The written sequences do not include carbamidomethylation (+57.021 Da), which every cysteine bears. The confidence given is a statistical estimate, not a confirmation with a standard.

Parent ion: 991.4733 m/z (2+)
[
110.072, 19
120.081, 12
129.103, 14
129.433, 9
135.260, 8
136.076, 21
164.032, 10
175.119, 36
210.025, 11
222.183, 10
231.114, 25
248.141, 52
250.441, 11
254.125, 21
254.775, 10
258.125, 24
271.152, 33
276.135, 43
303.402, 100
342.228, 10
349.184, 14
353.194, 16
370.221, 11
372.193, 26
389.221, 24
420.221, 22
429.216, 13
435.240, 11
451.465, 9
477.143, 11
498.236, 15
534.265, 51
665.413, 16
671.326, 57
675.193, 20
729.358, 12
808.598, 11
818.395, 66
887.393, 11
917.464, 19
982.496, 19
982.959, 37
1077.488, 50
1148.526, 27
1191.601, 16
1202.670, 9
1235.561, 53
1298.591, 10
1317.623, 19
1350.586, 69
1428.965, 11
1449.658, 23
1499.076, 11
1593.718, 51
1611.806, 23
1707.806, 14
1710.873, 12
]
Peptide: QFLGSVDSACVFHNASSR (highly likely)
PTMs: only the fixed ones
Error: +10.5 ppm
Backbone bonds with an ion: 14 of 17
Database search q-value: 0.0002
Protein: Delta-1-pyrroline-5-carboxylate synthase (P5CS, Q9VNW6)
Protein positions: 695-712
Species: Drosophila melanogaster
Annotated peaks: 110.072 -> immonium H; 120.081 -> immonium F; 175.119 -> y1; 248.141 -> a2; 258.125 -> b2-18; 276.135 -> b2; 349.184 -> y3; 372.193 -> b3-17; 389.221 -> b3; 420.221 -> y4; 429.216 -> b4-17; 534.265 -> y5; 671.326 -> y6; 729.358 -> b7-18; 818.395 -> y7; 917.464 -> y8; 982.959 -> prec-17(2+); 1077.488 -> y9; 1148.526 -> y10; 1235.561 -> y11; 1350.586 -> y12; 1449.658 -> y13; 1593.718 -> y15

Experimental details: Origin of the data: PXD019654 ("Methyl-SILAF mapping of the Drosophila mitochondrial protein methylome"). Sample: Drosophila melanogaster. Proteolytic enzyme: trypsin. The method of fragmentation was HCD.